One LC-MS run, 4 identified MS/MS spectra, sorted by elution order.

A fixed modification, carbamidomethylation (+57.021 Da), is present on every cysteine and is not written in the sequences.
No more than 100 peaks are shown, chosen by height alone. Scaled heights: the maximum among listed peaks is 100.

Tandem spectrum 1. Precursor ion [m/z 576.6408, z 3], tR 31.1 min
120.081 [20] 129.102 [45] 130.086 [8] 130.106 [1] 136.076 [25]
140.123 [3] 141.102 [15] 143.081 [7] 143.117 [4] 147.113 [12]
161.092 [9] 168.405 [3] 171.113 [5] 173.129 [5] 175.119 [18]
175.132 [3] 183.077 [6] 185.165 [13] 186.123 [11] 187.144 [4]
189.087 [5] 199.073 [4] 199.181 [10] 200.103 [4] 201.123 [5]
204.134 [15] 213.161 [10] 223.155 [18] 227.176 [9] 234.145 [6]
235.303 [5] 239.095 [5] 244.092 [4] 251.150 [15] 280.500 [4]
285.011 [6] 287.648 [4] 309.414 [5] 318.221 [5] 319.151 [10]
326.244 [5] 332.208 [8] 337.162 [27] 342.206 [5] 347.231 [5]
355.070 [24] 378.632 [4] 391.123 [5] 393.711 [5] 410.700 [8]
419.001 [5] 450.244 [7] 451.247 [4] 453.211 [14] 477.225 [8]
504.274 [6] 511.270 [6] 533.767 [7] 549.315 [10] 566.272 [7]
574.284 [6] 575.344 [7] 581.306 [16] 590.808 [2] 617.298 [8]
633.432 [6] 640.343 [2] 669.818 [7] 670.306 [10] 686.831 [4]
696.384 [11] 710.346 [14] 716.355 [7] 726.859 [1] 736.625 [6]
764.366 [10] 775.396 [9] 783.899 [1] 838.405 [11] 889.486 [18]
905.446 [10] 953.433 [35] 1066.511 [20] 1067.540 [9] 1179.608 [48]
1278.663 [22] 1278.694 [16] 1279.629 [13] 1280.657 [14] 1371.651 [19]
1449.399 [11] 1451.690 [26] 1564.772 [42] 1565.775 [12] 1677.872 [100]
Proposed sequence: AQHIVILDQEKYDR, firm
Modified residues: none
What each peak is:
| m/z | ion |
|---|---|
| 175.119 | y1+ +R |
| 453.211 | y3+ +YD |
| 581.306 | y4+ +K |
| 710.346 | y5+ +E |
| 838.405 | y6+ +Q |
| 953.433 | y7+ +D |
| 477.225 | y7++ |
| 1066.511 | y8+ +L |
| 533.767 | y8++ |
| 1179.608 | y9+ +I |
| 1278.663 | y10+ +V |
| 696.384 | y11++ +I |
| 200.103 | b2+ +AQ |
| 337.162 | b3+ +H |
| 450.244 | b4+ +I |
| 549.315 | b5+ +V |
| 410.700 | y6-H2O++ |
| 183.077 | b2-NH3+ |
| 319.151 | b3-H2O+ |
| 326.244 | int IVI |
| 136.076 | Imm-Y |
| 451.247 | b4+ M+1 |

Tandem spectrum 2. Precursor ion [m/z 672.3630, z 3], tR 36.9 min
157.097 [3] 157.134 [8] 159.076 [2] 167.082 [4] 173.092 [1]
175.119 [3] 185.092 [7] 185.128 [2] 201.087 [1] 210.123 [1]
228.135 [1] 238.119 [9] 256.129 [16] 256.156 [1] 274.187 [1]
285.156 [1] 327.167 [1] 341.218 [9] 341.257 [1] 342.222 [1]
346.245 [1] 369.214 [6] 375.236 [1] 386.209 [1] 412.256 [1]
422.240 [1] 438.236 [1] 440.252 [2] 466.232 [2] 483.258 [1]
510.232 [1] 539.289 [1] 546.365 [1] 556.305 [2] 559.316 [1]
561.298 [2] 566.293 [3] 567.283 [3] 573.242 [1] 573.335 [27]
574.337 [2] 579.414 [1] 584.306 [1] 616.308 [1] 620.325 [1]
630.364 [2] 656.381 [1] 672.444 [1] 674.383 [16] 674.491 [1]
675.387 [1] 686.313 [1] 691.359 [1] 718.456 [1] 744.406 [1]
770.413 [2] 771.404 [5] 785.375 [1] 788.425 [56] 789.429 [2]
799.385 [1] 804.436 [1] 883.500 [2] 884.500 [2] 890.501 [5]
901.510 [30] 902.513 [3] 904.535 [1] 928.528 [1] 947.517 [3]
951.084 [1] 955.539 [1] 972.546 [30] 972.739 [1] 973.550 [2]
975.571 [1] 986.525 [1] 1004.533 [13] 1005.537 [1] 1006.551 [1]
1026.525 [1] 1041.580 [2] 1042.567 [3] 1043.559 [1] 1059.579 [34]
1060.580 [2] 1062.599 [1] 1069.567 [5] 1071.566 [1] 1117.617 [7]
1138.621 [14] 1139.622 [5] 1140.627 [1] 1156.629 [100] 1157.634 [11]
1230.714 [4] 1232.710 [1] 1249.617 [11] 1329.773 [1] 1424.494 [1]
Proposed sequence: SAENGNIVIIGGGDTATVAKK, good
Modified residues: none
What each peak is:
| m/z | ion |
|---|---|
| 346.245 | y3+ +AKK |
| 546.365 | y5+ +TV |
| 718.456 | y7+ +TA |
| 890.501 | y9+ +GD |
| 947.517 | y10+ +G |
| 1004.533 | y11+ +G |
| 1117.617 | y12+ +I |
| 559.316 | y12++ |
| 1230.714 | y13+ +I |
| 1329.773 | y14+ +V |
| 159.076 | b2+ +SA |
| 686.313 | b7+ |
| 785.375 | b8+ +V |
| 986.525 | y11-H2O+ |
| 656.381 | y14-H2O++ |
| 955.539 | y20-H2O++ |
| 1005.537 | y11+ M+1 |
Probably mixed in: AIPSAINTPTTVR (2+), giving y1+ 175.119, b2+ 185.128, y2+ 274.187, b4+ 369.214, y3+ 375.236, b5+ 440.252, y5+ 573.335, y6+ 674.383, y7+ 788.425, y8+ 901.510, y9+ 972.546, y10+ 1059.579, y11+ 1156.629

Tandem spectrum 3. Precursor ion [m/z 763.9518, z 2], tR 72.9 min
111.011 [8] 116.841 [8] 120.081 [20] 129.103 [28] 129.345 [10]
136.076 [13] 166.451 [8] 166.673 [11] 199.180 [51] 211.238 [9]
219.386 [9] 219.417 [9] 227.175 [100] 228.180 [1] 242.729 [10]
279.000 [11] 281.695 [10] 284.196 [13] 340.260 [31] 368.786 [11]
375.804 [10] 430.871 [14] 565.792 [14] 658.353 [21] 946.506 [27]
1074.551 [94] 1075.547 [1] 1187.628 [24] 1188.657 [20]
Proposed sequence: ILIIGAGGLGCEILK, good
Modified residues: only the fixed ones
What each peak is:
| m/z | ion |
|---|---|
| 946.506 | y9+ |
| 1074.551 | y11+ +GA |
| 1187.628 | y12+ +I |
| 227.175 | b2+ +IL |
| 340.260 | b3+ +I |
| 129.103 | y1-H2O+ |
| 199.180 | a2+ |
| 284.196 | int IIG |
| 228.180 | b2+ M+1 |
| 1075.547 | y11+ M+1 |

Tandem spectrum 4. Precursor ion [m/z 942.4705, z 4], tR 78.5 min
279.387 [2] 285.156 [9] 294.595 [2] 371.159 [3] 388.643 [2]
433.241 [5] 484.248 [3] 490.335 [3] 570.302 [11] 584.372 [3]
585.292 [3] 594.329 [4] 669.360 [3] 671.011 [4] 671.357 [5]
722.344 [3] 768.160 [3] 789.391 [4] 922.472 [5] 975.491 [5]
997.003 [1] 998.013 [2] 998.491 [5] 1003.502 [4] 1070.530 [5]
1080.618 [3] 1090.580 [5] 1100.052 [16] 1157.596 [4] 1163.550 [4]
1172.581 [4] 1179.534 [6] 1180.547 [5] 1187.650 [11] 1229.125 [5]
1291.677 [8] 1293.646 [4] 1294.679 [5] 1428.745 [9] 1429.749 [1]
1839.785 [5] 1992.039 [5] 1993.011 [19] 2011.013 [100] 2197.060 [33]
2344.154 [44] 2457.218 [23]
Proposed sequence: ANVFTNYQTGTILFGEPATNAQHSFFQLVHQGTK, good
Modified residues: none
What each peak is:
| m/z | ion |
|---|---|
| 433.241 | y4+ |
| 570.302 | y5+ +H |
| 669.360 | y6+ +V |
| 1291.677 | y11+ |
| 1428.745 | y12+ +H |
| 2011.013 | y18+ |
| 671.011 | y18+++ |
| 1070.530 | y19++ +E |
| 2197.060 | y20+ +G |
| 2344.154 | y21+ +F |
| 1172.581 | y21++ |
| 2457.218 | y22+ +L |
| 1229.125 | y22++ |
| 285.156 | b3+ +ANV |
| 1993.011 | y18-H2O+ |
| 997.003 | y18-H2O++ |
| 1179.534 | b11-H2O+ |
| 1180.547 | b11-H2O+ M+1 |
| 1429.749 | y12+ M+1 |

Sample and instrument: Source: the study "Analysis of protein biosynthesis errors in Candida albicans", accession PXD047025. organism=Candida albicans. Conditions of this sample: strain: T0; genotype: wild type; material: cells; medium: YPD; time: exponential phase (OD 1.0-1.5). Digestion enzyme: trypsin. For these measurements the instrument was Q Exactive.